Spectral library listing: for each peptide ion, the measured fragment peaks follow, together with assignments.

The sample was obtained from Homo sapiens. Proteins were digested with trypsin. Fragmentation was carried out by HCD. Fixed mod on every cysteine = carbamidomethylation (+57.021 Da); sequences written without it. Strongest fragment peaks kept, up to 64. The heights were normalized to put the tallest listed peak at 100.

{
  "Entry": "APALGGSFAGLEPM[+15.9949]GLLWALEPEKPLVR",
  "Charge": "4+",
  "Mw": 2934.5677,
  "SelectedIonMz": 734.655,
  "peaks": [[120.081, 23.9, "Imm-F"], [129.103, 11.1], [141.103, 32.6, "a_2"], [157.134, 8.6], [159.092, 7.7, "Imm-W"], [169.098, 57.2, "b_2"], [171.114, 5.9, "int LG"], [175.120, 14.6, "y_1"], [181.098, 82.3], [199.109, 8.2, "int EP-28"], [207.114, 6.7], [222.125, 7.7, "b_3-18"], [227.103, 10.5, "int EP"], [240.135, 47.6, "b_3"], [254.151, 5.3], [282.182, 18.3, "int PAL"], [297.157, 6.1], [303.146, 5.4], [323.209, 6.6], [325.225, 22.2, "a_4"], [345.157, 6.2], [351.205, 7.1], [353.220, 10.4, "b_4"], [355.199, 6.9, "int PEK"], [371.206, 5.3, "int LWA"], [402.178, 7.1], [419.762, 34.7, "y_7^2"], [434.242, 11.5], [462.237, 8.7], [464.290, 9.3], [475.279, 7.9, "y_8-18^2"], [484.327, 55.2, "y_4"], [601.020, 8.0], [612.421, 40.5, "y_5"], [650.360, 12.7], [652.350, 5.6], [669.385, 5.9, "y_11^2"], [683.352, 5.4, "b_8-18"], [697.379, 5.3], [701.360, 8.6, "b_8"], [711.376, 5.3], [721.403, 14.9], [725.928, 5.8, "y_12^2"], [741.469, 9.5, "y_6"], [767.918, 6.2], [810.981, 7.6, "y_14^2"], [811.460, 5.3], [829.424, 8.3, "b_10"], [834.484, 8.2], [838.518, 100.0, "y_7"], [866.495, 10.4], [901.026, 46.3], [949.541, 5.6, "y_8-18"], [956.544, 8.7], [963.534, 7.8], [965.545, 7.4], [967.560, 20.2, "y_8"], [1050.602, 14.1], [1080.645, 14.9, "y_9"], [1086.117, 6.8], [1151.682, 15.8, "y_10"], [1337.763, 13.8, "y_11"], [1450.849, 10.9, "y_12"], [1620.955, 17.3, "y_14"]]
}
Probability correct: 99%

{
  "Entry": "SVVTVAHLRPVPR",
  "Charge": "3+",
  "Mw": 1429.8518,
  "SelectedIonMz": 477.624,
  "peaks": [[110.071, 1.6, "Imm-H"], [114.091, 2.7], [129.102, 3.5], [136.075, 1.6], [147.112, 1.5], [159.112, 46.9, "a_2"], [173.128, 4.7, "int VT-28"], [175.118, 2.4, "y_1"], [187.107, 18.1, "b_2"], [201.087, 1.4], [201.122, 4.2, "int VT"], [255.144, 1.8, "y_2-17"], [263.138, 1.9], [264.140, 2.1], [286.174, 1.9, "b_3"], [369.213, 1.6, "b_4-18"], [382.567, 1.5, "y_10^3"], [415.922, 2.4], [429.255, 2.0, "y_7-17^2"], [437.769, 3.4, "y_7^2"], [454.972, 2.8], [464.775, 1.5, "y_8-17^2"], [468.293, 3.4, "y_4"], [468.765, 2.1], [473.290, 13.9, "y_8^2"], [513.314, 2.0], [522.823, 20.1, "y_9^2"], [551.335, 2.5], [564.836, 2.9, "y_10-17^2"], [573.347, 61.9, "y_10^2"], [578.337, 1.7], [607.365, 1.4, "y_5-17"], [613.878, 4.7, "y_11-18^2"], [614.373, 8.2, "y_11-17^2"], [622.881, 100.0, "y_11^2"], [720.448, 2.0, "y_6-17"], [754.456, 1.5]]
}
Probability correct: 99%

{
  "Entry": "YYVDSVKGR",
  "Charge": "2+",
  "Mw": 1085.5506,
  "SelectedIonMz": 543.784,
  "peaks": [[101.071, 4.8], [102.055, 11.5], [110.071, 16.7], [115.086, 2.4], [116.071, 2.5], [119.049, 2.4], [120.081, 14.5], [127.087, 4.6], [129.066, 3.8], [129.102, 50.8], [130.086, 13.1], [133.043, 2.4], [136.076, 100.0, "Imm-Y"], [137.104, 5.1], [137.116, 15.8], [141.066, 2.5], [141.102, 2.3], [143.118, 5.6], [147.113, 20.5], [155.080, 3.7], [155.127, 6.2], [158.092, 2.5, "y_1-17"], [159.076, 4.6], [171.113, 2.5], [173.092, 4.4], [175.119, 17.5, "y_1"], [185.128, 5.0], [187.071, 3.8], [187.108, 24.0, "int SV"], [200.139, 4.5], [201.124, 6.1], [208.072, 7.3], [215.102, 6.9, "int VD"], [218.150, 11.5], [226.119, 2.3], [232.140, 4.5, "y_2"], [235.145, 5.8], [240.134, 10.2], [246.180, 2.3], [249.160, 2.5], [258.145, 4.2], [265.118, 2.4], [295.086, 5.0], [299.139, 40.2, "a_2"], [309.200, 3.9], [327.133, 10.7, "b_2"], [329.191, 6.0], [331.185, 2.4, "y_6^2"], [360.235, 4.1, "y_3"], [366.221, 4.3], [380.720, 4.0, "y_7^2"], [428.249, 5.1], [459.305, 3.6, "y_4"], [462.252, 2.4, "y_8^2"], [527.315, 2.4], [546.337, 22.8, "y_5"], [595.321, 2.4], [616.367, 6.1], [661.364, 27.7, "y_6"], [744.456, 5.1], [760.431, 27.9, "y_7"], [793.372, 4.0], [873.499, 4.7], [923.482, 6.1, "y_8"]]
}
Probability correct: 99%